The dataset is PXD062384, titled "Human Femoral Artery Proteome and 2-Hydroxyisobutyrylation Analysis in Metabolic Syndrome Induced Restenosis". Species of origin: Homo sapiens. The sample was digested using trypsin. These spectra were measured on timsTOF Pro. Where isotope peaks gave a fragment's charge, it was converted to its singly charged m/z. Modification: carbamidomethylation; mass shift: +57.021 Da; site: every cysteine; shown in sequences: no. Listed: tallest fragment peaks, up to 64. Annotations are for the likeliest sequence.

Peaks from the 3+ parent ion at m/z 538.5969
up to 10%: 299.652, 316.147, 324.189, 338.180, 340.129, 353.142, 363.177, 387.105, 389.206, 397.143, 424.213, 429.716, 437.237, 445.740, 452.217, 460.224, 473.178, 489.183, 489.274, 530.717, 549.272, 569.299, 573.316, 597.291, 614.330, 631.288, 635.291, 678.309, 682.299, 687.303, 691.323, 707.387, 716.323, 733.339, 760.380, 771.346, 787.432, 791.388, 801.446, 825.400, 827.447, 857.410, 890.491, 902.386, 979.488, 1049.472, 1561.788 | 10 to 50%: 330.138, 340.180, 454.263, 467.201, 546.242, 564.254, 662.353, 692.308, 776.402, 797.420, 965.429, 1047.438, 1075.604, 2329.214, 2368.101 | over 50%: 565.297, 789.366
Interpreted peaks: 330.138 (y3 +HSS), 467.201 (y4 +H), 564.254 (y5 +P), 635.291 (y6 +A), 692.308 (y7 +G), 789.366 (y8 +P), 1049.472 (y10 +PY), 340.180 (b3 +LPE), 437.237 (b4 +P), 565.297 (b5 +Q), 662.353 (b6 +P), 825.400 (b7 +Y), 979.488 (b9 +PG), 546.242 (y5-H2O), 771.346 (y8-H2O), 797.420 (a7), 363.177 (internal-GAPH), 597.291 (internal-PGAPHH)
Assignment: LPEPQPYPGAPHHSS
Estimated confidence: 98%
PTMs: none | Matched intensity: 49% | Protein: Collagen alpha-1(XVIII) chain (COL18A1, P39060) | Location: 1543-1557 | Order taken from the database: L1-E3, H13-S15